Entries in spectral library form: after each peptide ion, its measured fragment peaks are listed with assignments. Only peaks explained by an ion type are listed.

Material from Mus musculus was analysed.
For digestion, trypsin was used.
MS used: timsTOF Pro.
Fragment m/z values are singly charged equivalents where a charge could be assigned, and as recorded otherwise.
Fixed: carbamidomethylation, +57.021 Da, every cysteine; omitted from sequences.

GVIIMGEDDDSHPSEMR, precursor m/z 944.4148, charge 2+
270.179 , 123 "b3"
383.261 , 65 "b4"
514.311 , 21 "b5"
619.284 , 294 "y5"
687.760 , 36 "y12^2"
756.347 , 114 "y6"
843.382 , 65 "y7"
866.374 , 20 "y15^2"
1073.422 , 26 "y9"
1114.485 , 10 "b11-18"
1132.474 , 24 "b11"
1188.464 , 56 "y10"
1374.505 , 91 "y12"
1505.562 , 111 "y13"
1887.818 , 1000 "prec"
Match confidence: confident, 99%

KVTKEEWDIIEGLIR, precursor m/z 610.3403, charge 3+
329.224 , 68 "b3"
457.307 , 66 "b4"
458.305 , 482 "y4"
508.764 , 169 "b8^2"
565.304 , 247 "b9^2"
568.342 , 156 "b5-18"
587.349 , 523 "y5"
621.841 , 87 "b10^2"
700.427 , 1000 "y6"
715.385 , 178 "b6"
928.541 , 123 "y8"
1016.506 , 227 "b8"
1129.591 , 335 "b9"
1500.796 , 135 "y12"
Match confidence: confident, 99%

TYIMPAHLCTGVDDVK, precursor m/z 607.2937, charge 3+
237.121 , 191 "a2"
265.116 , 118 "b2"
437.195 , 60 "MPAH internal"
464.237 , 41 "b8^2"
632.327 , 53 "y6"
647.324 , 52 "y12-18^2"
733.370 , 80 "y7"
778.383 , 111 "y14^2"
875.391 , 36 "y8-18"
893.405 , 184 "y8"
1006.485 , 101 "y9"
1143.545 , 272 "y10"
1214.583 , 47 "y11"
1311.635 , 1000 "y12"
1442.679 , 826 "y13"
1700.797 , 44 "y15-18"
Match confidence: confident, 99%

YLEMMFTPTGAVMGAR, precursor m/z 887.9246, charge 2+
277.156 , 113 "b2"
406.197 , 304 "b3"
505.213 , 31 "LEMM internal"
509.244 , 73 "a4"
533.284 , 47 "y5"
537.234 , 41 "b4"
661.333 , 85 "y7"
859.447 , 1000 "y9"
879.415 , 78 "prec-17^2"
960.494 , 540 "y10"
1089.553 , 56 "y11-18"
1107.567 , 245 "y11"
1238.605 , 165 "y12"
1498.682 , 35 "y14"
Match confidence: confident, 99%

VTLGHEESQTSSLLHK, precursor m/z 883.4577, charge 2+
284.168 , 55 "y2"
409.217 , 24 "TLGH internal"
453.171 , 17 "GHEE internal"
508.288 , 30 "b5"
597.377 , 15 "y5"
619.775 , 38 "b12-18^2"
637.333 , 54 "b6"
698.342 , 53 "y12^2"
726.853 , 41 "y13^2"
732.871 , 17 "b14-18^2"
766.374 , 19 "b7"
785.451 , 13 "y7"
824.914 , 21 "y15-18^2"
833.920 , 46 "y15^2"
913.498 , 14 "y8"
963.465 , 25 "b9-18"
982.547 , 19 "y9-18"
1000.540 , 39 "y9"
1129.580 , 24 "y10"
1169.543 , 16 "b11"
1240.616 , 19 "y11-18"
1258.615 , 21 "y11"
1378.680 , 47 "y12-17"
1482.729 , 11 "b14"
1565.773 , 74 "y14"
1765.904 , 1000 "prec"
Match confidence: confident, 99%